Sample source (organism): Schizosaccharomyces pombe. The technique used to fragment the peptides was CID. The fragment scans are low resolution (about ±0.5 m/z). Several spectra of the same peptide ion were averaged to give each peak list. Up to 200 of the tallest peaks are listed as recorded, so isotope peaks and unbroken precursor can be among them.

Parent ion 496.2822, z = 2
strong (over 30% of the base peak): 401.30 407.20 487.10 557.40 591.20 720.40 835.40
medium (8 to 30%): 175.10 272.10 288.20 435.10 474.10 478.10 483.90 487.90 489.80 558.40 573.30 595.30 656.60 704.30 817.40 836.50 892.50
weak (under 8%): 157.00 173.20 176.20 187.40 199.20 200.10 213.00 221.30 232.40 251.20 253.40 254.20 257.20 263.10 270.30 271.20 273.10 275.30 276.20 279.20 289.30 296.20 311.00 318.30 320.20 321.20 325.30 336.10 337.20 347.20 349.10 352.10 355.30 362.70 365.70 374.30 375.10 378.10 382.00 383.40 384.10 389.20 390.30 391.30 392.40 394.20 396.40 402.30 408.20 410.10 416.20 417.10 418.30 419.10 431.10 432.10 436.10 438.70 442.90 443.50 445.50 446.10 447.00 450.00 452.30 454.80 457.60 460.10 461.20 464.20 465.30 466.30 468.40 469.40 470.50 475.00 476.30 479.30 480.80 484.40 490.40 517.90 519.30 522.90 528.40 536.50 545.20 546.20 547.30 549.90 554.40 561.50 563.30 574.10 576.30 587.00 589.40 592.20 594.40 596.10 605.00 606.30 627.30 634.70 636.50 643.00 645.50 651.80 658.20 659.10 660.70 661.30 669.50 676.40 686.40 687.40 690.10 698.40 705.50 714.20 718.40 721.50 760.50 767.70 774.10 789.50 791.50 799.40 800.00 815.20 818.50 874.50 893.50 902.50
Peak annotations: y_1 at 175.10; b_3 at 272.10; y_2 at 288.20; y_3 at 401.30; y_3 iso1 at 402.30; a_4 at 407.20; b_4-H2O at 417.10; b_4 at 435.10; b_4 iso1 at 436.10; b_5-H2O at 474.10; parent-H2O++ at 487.10; y_5 at 557.40; y_5 iso1 at 558.40; b_6-H2O at 573.30; b_6 at 591.20; b_6 iso1 at 592.20; b_7-H2O at 686.40; b_7-H2O iso1 at 687.40; b_7 at 704.30; y_6 at 720.40; y_6 iso1 at 721.50; b_8-H2O at 799.40; b_8 at 817.40; y_7 at 835.40; y_7 iso1 at 836.50; y_8 at 892.50; y_8 iso1 at 893.50
Peptide call: VGDYGVLIR, 0.99
PTMs: none
Formula: C45H74N12O13
Monoisotopic mass: 990.5498 Da
Intensity explained: 61%
Organism: Schizosaccharomyces pombe